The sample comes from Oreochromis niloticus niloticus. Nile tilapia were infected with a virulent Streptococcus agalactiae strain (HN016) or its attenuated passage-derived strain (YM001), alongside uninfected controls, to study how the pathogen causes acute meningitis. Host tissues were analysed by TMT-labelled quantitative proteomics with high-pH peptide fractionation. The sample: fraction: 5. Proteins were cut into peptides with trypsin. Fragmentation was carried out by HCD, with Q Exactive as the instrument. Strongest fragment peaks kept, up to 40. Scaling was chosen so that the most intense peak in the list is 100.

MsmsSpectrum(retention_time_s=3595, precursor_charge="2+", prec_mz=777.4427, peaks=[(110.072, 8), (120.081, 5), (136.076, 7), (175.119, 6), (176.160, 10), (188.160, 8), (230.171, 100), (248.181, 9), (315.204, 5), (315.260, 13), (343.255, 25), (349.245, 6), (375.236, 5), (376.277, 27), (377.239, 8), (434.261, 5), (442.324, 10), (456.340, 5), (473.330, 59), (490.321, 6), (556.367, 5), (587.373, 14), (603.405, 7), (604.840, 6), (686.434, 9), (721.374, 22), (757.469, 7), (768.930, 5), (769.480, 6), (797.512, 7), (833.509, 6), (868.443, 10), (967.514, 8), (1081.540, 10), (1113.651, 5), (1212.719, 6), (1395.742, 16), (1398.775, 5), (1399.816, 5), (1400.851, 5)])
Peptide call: (+229.16)-FGATDFVNPK(+229.16) (prob. 0.99)
PTMs: a TMT 6/10/11-plex tag on the N-terminus and a TMT 6/10/11-plex tag on K10; Chemical formula: C67[13C]8H114N14[15N]2O19; Error: +3.4 ppm; Matched intensity: 56%; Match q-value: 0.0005; Protein: Alcohol dehydrogenase 8b (LOC100702802, A0A669DET4); Residues: 269-278; Species: Oreochromis niloticus; Stretches of unproven order: A3-D5
Fragment ions:
| m/z | ion |
|---|---|
| 376.28 | y1 |
| 473.33 | y2 |
| 587.37 | y3 |
| 833.51 | y5 |
| 377.24 | b1 |
| 434.26 | b2 |
| 721.37 | b5 |
| 868.44 | b6 |
| 967.51 | b7 |
| 349.25 | a1 |
| 768.93 | precursor-NH3++ |
| 120.08 | imm(F) |
| 230.17 | cleaved tag |